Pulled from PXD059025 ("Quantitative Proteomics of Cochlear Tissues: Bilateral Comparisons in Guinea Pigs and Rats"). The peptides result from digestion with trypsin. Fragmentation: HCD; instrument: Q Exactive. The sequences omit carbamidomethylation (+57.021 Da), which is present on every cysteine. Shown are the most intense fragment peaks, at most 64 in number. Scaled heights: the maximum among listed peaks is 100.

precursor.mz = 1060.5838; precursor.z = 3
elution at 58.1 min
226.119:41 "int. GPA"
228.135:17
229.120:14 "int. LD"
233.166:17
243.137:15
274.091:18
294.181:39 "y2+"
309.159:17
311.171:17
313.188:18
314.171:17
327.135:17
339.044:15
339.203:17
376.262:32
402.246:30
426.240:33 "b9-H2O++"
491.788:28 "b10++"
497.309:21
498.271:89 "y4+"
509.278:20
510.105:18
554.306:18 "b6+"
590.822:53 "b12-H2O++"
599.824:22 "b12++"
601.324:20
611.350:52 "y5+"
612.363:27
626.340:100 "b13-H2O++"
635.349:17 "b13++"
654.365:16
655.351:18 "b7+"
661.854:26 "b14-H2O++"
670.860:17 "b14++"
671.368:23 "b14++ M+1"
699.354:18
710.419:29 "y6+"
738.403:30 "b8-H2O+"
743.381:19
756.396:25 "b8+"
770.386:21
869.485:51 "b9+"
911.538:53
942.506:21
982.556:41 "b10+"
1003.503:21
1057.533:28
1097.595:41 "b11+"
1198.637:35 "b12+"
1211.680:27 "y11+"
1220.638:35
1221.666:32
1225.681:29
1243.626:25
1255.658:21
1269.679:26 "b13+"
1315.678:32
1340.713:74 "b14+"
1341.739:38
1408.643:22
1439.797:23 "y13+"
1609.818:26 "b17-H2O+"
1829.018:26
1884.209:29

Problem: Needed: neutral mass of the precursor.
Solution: Taking the proton mass 1.00728 off the m/z and then multiplying by 3 gives 3178.730 Da.

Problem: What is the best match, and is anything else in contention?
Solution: {"RTGPAATTLLDTAAAESLVESSEVVVIGFFK": "probable, 90%"}

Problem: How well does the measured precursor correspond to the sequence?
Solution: The calculated m/z comes out at 1060.5660, for an error of +16.8 ppm.